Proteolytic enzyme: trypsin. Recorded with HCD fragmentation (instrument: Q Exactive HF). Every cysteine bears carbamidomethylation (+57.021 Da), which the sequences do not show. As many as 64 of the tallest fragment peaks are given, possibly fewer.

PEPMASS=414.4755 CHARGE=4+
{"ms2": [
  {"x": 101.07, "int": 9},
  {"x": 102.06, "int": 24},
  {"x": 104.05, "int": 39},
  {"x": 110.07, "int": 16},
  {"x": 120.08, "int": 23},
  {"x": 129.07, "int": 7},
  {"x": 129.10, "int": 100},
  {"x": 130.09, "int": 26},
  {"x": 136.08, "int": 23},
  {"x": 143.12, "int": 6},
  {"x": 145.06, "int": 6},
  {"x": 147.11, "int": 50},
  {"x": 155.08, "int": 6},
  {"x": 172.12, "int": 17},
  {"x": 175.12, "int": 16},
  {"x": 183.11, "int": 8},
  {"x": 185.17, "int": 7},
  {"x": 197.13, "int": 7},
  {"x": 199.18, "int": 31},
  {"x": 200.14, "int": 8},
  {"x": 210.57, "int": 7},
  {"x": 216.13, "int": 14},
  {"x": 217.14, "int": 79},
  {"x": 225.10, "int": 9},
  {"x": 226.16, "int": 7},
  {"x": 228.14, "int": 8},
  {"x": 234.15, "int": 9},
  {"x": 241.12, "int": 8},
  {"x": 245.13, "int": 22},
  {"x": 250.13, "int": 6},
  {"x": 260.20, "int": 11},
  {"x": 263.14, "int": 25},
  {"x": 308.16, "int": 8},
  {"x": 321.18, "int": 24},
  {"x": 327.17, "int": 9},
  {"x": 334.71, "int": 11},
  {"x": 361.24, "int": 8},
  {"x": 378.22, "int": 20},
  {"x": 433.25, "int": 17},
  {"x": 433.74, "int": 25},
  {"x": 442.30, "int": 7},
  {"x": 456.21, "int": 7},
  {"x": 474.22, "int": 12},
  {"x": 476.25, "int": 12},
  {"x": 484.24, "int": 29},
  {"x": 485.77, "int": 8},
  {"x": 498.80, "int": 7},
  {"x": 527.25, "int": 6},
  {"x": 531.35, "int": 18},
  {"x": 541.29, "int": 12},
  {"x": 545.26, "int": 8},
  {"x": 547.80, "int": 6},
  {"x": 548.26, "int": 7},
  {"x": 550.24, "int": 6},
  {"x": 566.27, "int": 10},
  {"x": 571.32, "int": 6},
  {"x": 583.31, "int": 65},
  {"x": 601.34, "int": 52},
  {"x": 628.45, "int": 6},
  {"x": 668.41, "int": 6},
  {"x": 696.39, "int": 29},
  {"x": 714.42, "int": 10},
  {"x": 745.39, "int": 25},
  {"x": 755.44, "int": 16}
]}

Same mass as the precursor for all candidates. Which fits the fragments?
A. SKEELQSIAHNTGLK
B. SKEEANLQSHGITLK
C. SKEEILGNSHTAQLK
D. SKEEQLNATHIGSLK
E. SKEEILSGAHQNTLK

Best fit: B
The matched b and y ions number 4 for A, 12 for B, 4 for C, 6 for D and 5 for E.

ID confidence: very high, 99%
Fragment ions:
Imm-Q	101.07
Imm-E	102.06
Imm-H	110.07
y1-H2O	129.10
y1-NH3	130.09
y1	147.11
b2	216.13
y2	260.20
b3-H2O	327.17
y6 2+	334.71
y3	361.24
y7 2+	378.22
y8-H2O 2+	433.25
y8-NH3 2+	433.74
b4-H2O	456.21
b4	474.22
y9 2+	498.80
b5-H2O	527.25
y5	531.35
b5	545.26
y6	668.41
y7	755.44